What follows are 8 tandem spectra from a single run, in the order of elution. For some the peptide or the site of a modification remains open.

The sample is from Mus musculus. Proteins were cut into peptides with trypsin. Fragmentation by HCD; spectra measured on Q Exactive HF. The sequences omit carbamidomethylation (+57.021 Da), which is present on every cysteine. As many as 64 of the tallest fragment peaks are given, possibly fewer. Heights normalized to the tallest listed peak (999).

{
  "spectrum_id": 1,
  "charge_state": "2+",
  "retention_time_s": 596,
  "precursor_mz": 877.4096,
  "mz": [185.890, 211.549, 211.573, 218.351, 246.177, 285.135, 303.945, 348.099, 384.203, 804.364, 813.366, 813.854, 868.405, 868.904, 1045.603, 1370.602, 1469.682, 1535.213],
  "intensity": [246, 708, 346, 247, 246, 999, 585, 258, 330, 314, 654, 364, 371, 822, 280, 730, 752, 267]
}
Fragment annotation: 1370.602 y13 | 1469.682 y14 | 285.135 b2 | 384.203 b3 | 804.364 b15^2+ | 868.405 precursor-H2O^2+ | 868.904 precursor-NH3^2+
Best hit: FHVEEEGKGKDASGNK + a sodium ion in place of a proton (+21.982 Da) (site open)
ID confidence: tentative

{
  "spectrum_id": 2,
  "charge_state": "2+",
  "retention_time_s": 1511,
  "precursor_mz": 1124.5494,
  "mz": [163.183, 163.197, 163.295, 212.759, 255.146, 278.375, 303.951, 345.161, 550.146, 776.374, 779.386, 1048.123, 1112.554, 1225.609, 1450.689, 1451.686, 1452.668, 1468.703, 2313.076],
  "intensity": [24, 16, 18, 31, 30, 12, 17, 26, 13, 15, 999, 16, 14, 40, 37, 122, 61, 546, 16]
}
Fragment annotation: none made
Best hit: no reliable match

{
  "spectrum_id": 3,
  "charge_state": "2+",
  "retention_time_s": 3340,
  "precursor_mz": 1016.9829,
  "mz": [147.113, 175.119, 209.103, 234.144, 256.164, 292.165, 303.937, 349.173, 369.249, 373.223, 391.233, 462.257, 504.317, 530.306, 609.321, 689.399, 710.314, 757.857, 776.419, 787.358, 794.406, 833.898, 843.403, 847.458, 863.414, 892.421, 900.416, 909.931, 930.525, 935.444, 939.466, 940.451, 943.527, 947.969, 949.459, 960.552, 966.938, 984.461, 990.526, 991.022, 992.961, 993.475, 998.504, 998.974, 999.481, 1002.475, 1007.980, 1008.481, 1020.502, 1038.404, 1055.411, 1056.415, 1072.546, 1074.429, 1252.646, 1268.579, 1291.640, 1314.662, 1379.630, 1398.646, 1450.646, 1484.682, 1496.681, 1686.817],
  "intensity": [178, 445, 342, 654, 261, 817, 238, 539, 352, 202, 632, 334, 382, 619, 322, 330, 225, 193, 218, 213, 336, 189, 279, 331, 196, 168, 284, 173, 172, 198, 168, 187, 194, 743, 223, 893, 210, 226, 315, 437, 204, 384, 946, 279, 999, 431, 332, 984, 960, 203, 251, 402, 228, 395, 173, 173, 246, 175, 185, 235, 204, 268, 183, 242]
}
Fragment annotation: 147.113 y1 | 234.144 y2 | 349.173 y3 | 462.257 y4 | 609.321 y5 | 794.406 y7 | 935.444 y17^2+ | 292.165 b2 | 391.233 b3 | 504.317 b4 | 689.399 b6 | 776.419 b7 | 847.458 b8 | 960.552 b9 | 900.416 b16^2+ | 1055.411 y9-H2O | 373.223 b3-H2O | 943.527 b9-NH3 | 833.898 b15-H2O^2+ | 1007.980 precursor-H2O^2+ | 1008.481 precursor-NH3^2+
Best hit: YKVLNASAIPEGQFIDSK and an iron(III) ion in place of three protons (+52.911 Da), position not fixed by the fragments
ID confidence: good

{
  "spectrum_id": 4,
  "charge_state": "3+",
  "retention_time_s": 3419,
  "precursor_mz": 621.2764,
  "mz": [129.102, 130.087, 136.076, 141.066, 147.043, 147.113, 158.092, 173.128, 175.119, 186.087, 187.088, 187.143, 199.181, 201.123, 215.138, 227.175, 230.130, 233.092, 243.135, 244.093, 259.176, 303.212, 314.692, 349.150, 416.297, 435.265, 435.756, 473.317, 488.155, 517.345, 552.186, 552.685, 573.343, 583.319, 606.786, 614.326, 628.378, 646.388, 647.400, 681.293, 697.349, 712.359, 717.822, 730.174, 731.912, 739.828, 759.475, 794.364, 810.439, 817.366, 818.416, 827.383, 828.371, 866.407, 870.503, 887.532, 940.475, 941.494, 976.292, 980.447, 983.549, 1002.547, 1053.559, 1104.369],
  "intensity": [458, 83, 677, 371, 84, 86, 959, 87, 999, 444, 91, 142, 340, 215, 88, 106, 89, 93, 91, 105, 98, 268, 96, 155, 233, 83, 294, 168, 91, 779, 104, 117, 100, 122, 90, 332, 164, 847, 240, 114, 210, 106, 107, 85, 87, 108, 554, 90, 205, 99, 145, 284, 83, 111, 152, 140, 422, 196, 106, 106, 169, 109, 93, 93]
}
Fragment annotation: 175.119 y1 | 303.212 y2 | 416.297 y3 | 517.345 y4 | 259.176 y4^2+ | 646.388 y5 | 759.475 y6 | 887.532 y7 | 186.087 b2 | 349.150 b3 | 628.378 y5-H2O | 314.692 y5-H2O^2+ | 870.503 y7-NH3 | 435.265 y7-H2O^2+ | 435.756 y7-NH3^2+ | 158.092 a2 | 173.128 SL-CO internal | 187.143 TL-CO internal | 201.123 SL internal | 215.138 TL internal | 243.135 LE internal | 244.093 DQ internal | 136.076 imm(Y) | 187.088 b2 isotope
Best hit: NAYEESLDQLETLKR, carrying an iron(III) ion in place of three protons (+52.911 Da) at an undetermined site
ID confidence: good

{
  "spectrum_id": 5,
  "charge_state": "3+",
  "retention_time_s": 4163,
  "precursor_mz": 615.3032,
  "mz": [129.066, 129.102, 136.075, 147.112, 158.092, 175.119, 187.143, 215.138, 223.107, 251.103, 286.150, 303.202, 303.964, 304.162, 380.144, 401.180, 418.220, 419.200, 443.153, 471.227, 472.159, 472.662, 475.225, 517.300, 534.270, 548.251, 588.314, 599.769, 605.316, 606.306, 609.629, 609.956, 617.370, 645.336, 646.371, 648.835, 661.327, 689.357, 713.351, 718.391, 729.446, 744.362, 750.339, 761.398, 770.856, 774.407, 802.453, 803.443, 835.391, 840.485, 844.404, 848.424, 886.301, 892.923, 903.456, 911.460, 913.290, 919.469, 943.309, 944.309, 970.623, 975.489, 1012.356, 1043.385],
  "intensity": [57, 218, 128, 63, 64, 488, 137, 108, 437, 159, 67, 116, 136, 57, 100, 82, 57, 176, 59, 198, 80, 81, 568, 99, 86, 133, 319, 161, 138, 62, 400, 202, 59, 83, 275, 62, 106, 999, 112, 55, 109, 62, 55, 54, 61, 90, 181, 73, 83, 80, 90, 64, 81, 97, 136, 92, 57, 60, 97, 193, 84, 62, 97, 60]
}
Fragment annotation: 175.119 y1 | 646.371 y6 | 761.398 y7 | 848.424 y8 | 919.469 y9 | 648.835 y12^2+ | 713.351 y13^2+ | 770.856 y14^2+ | 844.404 y15^2+ | 419.200 b3 | 548.251 b4 | 661.327 b5 | 774.407 b6 | 599.769 b10^2+ | 750.339 b13^2+ | 835.391 b15^2+ | 158.092 y1-NH3 | 744.362 y7-NH3 | 609.629 precursor-NH3^3+
Best hit: RFDEILEASDGIMVAR and a sodium ion in place of a proton (+21.982 Da), position not fixed by the fragments
ID confidence: good
Source protein: Pyruvate kinase PKM (Pkm, P52480)

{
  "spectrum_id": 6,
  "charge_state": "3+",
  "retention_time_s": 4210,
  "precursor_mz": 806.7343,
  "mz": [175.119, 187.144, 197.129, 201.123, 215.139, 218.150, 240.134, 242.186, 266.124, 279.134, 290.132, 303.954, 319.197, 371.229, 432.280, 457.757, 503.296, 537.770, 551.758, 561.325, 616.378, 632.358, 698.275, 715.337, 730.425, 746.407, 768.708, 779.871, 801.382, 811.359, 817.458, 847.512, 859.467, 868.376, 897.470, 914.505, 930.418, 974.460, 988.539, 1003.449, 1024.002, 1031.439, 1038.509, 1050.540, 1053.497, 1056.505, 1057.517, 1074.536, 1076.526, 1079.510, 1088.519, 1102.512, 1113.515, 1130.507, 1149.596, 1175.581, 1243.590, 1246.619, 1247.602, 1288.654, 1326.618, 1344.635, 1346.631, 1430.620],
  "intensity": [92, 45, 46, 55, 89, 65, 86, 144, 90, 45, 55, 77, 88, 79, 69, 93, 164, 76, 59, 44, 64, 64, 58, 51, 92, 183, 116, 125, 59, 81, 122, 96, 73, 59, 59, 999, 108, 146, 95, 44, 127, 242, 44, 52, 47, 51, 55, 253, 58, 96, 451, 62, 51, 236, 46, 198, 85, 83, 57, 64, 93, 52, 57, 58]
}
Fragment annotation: 218.150 y2 | 319.197 y3 | 432.280 y4 | 561.325 y5 | 632.358 y6 | 746.407 y7 | 988.539 y9 | 1246.619 y11 | 974.460 y17^2+ | 1024.002 y18^2+ | 1088.519 y19^2+ | 768.708 y20^3+ | 242.186 b2 | 371.229 b3 | 715.337 b12^2+ | 779.871 b13^2+ | 201.123 y2-NH3 | 1344.635 y12-NH3 | 1079.510 y19-H2O^2+
Best hit: IKEVTERAEDEEEINAELTAK at M+1
ID confidence: good
Calculated mass: 2416.1969 Da
Matched intensity: 31%
Bonds covered: 13 of 20

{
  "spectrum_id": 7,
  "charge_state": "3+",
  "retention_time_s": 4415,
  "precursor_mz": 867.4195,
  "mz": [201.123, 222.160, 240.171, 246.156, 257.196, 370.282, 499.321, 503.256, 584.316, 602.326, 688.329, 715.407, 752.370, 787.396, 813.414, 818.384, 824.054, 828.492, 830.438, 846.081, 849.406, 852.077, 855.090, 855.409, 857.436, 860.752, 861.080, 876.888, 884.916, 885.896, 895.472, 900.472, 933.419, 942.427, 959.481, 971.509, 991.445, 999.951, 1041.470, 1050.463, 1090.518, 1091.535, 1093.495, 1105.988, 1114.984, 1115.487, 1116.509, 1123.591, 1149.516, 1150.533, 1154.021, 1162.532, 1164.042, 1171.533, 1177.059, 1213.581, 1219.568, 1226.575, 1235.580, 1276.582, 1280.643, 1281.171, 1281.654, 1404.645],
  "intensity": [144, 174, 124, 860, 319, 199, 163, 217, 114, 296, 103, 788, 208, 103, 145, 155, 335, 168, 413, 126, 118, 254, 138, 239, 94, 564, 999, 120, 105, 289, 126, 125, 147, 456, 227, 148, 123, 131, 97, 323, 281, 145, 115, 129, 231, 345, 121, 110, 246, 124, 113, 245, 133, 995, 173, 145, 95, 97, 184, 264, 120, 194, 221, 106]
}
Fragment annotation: 246.156 y2 | 503.256 y4 | 602.326 y5 | 830.438 y7 | 959.481 y8 | 257.196 b2 | 370.282 b3 | 499.321 b4 | 715.407 b6 | 828.492 b7 | 885.896 b15^2+ | 999.951 b17^2+ | 1213.581 b21^2+ | 584.316 y5-H2O | 813.414 y7-NH3 | 240.171 b2-NH3 | 991.445 b17-NH3^2+
Best hit: KKLETDISQIQGEM[Oxidation]EDIVQEAR, carrying an aluminium ion in place of three protons (+23.958 Da) at an undetermined site
ID confidence: good

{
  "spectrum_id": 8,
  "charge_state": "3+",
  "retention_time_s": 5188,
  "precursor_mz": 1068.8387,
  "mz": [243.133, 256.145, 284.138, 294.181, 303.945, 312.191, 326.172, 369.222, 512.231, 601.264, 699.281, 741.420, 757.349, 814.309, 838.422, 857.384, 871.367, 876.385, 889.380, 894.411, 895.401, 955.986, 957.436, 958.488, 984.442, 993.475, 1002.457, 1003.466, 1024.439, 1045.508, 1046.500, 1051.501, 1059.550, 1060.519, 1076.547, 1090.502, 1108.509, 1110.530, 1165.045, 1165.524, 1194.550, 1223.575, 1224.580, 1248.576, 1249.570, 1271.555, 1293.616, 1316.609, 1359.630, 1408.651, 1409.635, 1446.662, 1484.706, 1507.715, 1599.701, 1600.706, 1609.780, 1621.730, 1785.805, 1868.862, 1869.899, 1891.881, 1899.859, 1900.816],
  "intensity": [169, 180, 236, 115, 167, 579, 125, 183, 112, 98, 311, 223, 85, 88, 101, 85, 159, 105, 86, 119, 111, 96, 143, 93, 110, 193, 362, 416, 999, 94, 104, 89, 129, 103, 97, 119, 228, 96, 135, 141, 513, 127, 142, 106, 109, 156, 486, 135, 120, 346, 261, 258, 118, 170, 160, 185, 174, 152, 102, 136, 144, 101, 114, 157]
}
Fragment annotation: 1108.509 y20^2+ | 1165.045 y21^2+ | 601.264 b5 | 876.385 b7 | 1223.575 b10 | 1868.862 b17 | 838.422 y7-H2O | 1293.616 y23-H2O^2+ | 1507.715 b13-NH3 | 1051.501 b19-NH3^2+ | 1224.580 b10 isotope
Best hit: CPETLFQLSFIGMESAGIHETTYNSIMK
ID confidence: tentative